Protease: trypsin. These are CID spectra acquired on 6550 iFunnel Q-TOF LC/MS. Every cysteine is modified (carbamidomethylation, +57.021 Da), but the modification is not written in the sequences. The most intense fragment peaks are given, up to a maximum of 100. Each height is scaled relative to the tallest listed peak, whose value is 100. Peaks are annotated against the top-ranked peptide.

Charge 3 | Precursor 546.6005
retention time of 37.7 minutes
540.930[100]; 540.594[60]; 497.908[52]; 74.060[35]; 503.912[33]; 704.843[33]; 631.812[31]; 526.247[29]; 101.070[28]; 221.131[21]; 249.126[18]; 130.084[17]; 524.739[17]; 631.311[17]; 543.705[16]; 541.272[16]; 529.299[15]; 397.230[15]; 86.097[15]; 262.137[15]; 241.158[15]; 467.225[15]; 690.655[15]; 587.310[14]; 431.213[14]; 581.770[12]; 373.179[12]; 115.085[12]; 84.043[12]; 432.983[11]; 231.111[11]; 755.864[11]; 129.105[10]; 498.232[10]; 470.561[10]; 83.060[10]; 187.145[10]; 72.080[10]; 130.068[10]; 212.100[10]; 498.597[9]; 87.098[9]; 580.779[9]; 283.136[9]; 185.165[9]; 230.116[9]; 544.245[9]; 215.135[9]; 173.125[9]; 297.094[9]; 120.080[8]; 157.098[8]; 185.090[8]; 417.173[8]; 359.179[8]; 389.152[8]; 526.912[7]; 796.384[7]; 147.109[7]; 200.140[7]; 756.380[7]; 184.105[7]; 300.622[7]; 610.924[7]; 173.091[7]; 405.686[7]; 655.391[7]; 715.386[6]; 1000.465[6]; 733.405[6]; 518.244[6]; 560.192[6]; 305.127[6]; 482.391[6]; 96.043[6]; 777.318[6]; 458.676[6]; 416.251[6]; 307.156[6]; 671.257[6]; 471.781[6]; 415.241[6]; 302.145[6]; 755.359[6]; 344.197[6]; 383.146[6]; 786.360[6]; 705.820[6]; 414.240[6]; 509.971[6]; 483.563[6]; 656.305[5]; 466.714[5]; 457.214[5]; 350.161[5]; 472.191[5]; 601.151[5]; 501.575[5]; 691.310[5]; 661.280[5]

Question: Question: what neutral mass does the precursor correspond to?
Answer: Applying (m/z − 1.00728) × 3 yields 1636.780 Da.

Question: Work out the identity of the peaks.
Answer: 74.060 = y(1)++, 262.137 = y(2), 587.310 = y(5), 715.386 = y(6), 580.779 = y(10)++, 631.311 = y(11)++, 704.843 = y(12)++, 755.359 = y(13)++, 503.912 = y(13)+++, 230.116 = b(3), 526.247 = b(10)++, 373.179 = y(3)-H2O, 212.100 = b(3)-H2O, 101.070 = a(2), 540.594 = p-H2O+++, 540.930 = p-NH3+++, 72.080 = imm. V, 84.043 = imm. E-H2O, 86.097 = imm. L/I, 120.080 = imm. F

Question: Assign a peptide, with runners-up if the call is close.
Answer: GATFTIDCGKPVEDK (prob. 99%)